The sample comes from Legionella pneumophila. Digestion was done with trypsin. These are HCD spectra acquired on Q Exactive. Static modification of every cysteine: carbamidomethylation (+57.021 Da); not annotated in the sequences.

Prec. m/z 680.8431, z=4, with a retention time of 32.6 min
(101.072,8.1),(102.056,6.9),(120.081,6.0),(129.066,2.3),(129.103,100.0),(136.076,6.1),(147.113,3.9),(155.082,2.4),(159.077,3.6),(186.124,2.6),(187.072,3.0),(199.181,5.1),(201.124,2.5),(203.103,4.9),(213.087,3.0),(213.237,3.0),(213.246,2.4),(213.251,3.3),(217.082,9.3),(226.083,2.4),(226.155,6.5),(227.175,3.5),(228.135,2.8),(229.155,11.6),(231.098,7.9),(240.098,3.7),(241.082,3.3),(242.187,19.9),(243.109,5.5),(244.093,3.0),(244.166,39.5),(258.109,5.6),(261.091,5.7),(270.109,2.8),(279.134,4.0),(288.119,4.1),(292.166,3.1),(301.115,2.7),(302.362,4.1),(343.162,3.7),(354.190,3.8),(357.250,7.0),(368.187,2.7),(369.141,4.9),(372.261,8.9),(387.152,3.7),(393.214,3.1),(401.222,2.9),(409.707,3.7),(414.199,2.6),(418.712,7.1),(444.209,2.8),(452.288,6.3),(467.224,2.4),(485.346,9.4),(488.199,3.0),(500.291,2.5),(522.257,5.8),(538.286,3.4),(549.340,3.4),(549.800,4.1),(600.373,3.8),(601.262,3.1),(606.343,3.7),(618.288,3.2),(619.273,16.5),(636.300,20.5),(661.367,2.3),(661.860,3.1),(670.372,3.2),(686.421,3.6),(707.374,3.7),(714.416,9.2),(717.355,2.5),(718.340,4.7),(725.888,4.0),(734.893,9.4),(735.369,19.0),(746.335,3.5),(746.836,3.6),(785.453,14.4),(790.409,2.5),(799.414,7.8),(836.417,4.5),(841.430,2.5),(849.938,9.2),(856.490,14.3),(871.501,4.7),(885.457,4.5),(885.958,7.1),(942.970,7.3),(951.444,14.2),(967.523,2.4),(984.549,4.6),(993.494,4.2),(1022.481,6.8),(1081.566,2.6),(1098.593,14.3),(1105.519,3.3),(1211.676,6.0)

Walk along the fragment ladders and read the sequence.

The precursor, m/z 680.8431 with charge state 4+, has neutral mass 2719.343 Da.

From the C-terminus, the y series, with water plus one proton (19.018) as its origin:
y1 147.113: +128.095 = K
y2 244.166: +97.053 = P
y3 372.261: +128.095 = K
y4 485.346: +113.085 = L/I
y5 600.373: +115.027 = D
y6 714.416: +114.043 = N
y7 785.453: +71.037 = A
y8 856.490: +71.037 = A
y9 984.549: +128.059 = Q
y10 1098.593: +114.044 = N
y11 1211.676: +113.083 = L/I
The gap from the last y ion to the whole peptide (MH+) is 1508.67, which corresponds to residues not identified by this step

The b series goes from the N-terminus, and its starting value is a proton (1.007):
b2 292.166: +291.159 = a gap that may be K + Y (this step gives no order)
b3 393.214: +101.048 = T
b4 522.257: +129.043 = E
b5 636.300: +114.043 = N
b6 735.369: +99.069 = V
b7 836.417: +101.048 = T
b8 951.444: +115.027 = D
b9 1022.481: +71.037 = A

Between the cleavages of b 1022.481 and y 1211.676, by the precursor mass: 487.20 = residues not identified by this step

Combined: [291.159]TENVTDA[487.20]LNQAANDLKPK. These steps give only the mass of each gap. Leu and Ile weigh the same, so both are written L.

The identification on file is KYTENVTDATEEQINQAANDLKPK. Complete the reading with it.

KY weighs 291.158, for the gap of 291.159.
TEEQ weighs 487.191, for the gap of 487.20.
Whole peptide: calculated 2719.330 Da, measured 2719.343.

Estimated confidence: 0.99
Marked peaks: 147.113: y1, 244.166: y2, 372.261: y3, 485.346: y4, 600.373: y5, 714.416: y6, 785.453: y7, 856.490: y8, 984.549: y9, 1098.593: y10, 549.800: y10++, 1211.676: y11, 606.343: y11++, 670.372: y12++, 734.893: y13++, 799.414: y14++, 849.938: y15++, 885.457: y16++, 942.970: y17++, 993.494: y18++, 292.166: b2, 393.214: b3, 522.257: b4, 636.300: b5, 735.369: b6, 368.187: b6++, 836.417: b7, 418.712: b7++, 951.444: b8, 1022.481: b9, 129.103: y1-H2O, 226.155: y2-H2O, 967.523: y9-NH3, 1081.566: y10-NH3, 661.367: y12-H2O++, 661.860: y12-NH3++, 725.888: y13-H2O++, 790.409: y14-H2O++, 841.430: y15-NH3++, 618.288: b5-H2O, 619.273: b5-NH3, 717.355: b6-H2O, 718.340: b6-NH3, 409.707: b7-H2O++, 467.224: b8-H2O++, 1105.519: b10-H2O, 746.335: b13-H2O++, 707.374: a6, 159.077: int(DA-CO), 187.072: int(DA), 201.124: int(VT), 203.103: int(TE-CO), 213.087: int(TE-H2O), 217.082: int(TD), 226.083: int(EN-H2O), 228.135: int(IN), 231.098: int(TE), 240.098: int(EQ-H2O), 242.187: int(LK), 243.109: int(NQ), 244.093: int(EN), 258.109: int(EQ), 270.109: int(TDA-H2O), 288.119: int(TDA), 301.115: int(AND), 343.162: int(ENV), 369.141: int(EEQ-H2O), 387.152: int(EEQ), 414.199: int(ANDL), 444.209: int(TENV), 488.199: int(TEEQ), 101.072: imm(Q), 102.056: imm(E), 136.076: imm(Y), 746.836: b13-H2O++ M+1, 885.958: y16++ M+1